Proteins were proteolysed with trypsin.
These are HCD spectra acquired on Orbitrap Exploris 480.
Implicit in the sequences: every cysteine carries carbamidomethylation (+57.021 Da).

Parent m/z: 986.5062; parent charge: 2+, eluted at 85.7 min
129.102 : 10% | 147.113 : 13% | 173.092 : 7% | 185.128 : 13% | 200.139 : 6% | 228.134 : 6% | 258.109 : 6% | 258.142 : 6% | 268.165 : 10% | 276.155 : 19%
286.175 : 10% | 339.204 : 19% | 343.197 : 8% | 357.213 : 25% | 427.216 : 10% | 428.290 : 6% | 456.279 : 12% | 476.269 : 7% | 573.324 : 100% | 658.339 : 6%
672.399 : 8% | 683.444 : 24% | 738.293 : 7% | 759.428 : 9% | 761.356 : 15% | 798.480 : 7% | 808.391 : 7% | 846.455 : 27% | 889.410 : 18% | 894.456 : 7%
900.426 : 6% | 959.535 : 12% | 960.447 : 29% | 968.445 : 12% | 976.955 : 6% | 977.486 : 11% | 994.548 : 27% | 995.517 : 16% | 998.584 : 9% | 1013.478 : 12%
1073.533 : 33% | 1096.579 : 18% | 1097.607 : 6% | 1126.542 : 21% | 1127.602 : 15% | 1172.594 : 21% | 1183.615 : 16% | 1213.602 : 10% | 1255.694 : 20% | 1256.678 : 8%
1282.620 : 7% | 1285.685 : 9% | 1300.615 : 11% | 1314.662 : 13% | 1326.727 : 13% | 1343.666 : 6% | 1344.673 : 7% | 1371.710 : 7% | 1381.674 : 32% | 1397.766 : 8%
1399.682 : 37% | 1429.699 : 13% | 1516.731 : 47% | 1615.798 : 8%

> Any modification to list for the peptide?
No, there is none to report.

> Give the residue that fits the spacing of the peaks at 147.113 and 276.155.
Observed difference: 129.042. Matching residue: glutamate (E). Residue mass: 129.043.

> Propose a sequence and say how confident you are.
ALTAVSDMSHISSVPSIEK
Reliability: 0.99

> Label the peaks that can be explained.
y5 573.324; y14 1516.731; b14 1399.682; b14-18 1381.674; y8 846.455; b4 357.213; b11 1126.542; b4-18 339.204; y2 276.155; y10 1096.579; y11 1183.615; y1 147.113; b2 185.128; y12 1314.662; y13 1429.699; b10 1013.478; y9 959.535; b5 456.279; b13 1300.615; parent-18^2 977.486; b12 1213.602; y1-18 129.102; b3 286.175; b3-18 268.165; PSIE internal 427.216; y7 759.428; y6 672.399; y15 1615.798; y4 476.269; y15^2 808.391; y17^2 894.456; b13-18 1282.620; b7 658.339; y2-18 258.142
Further peaks fit a co-eluting peptide: TAEADSAAGAETVDPAGVIVK, 2+, precursor 986.49. Ions: b2 173.092; y7 683.444; y10 998.584; y13 1255.694; y14 1326.727; y15 1397.766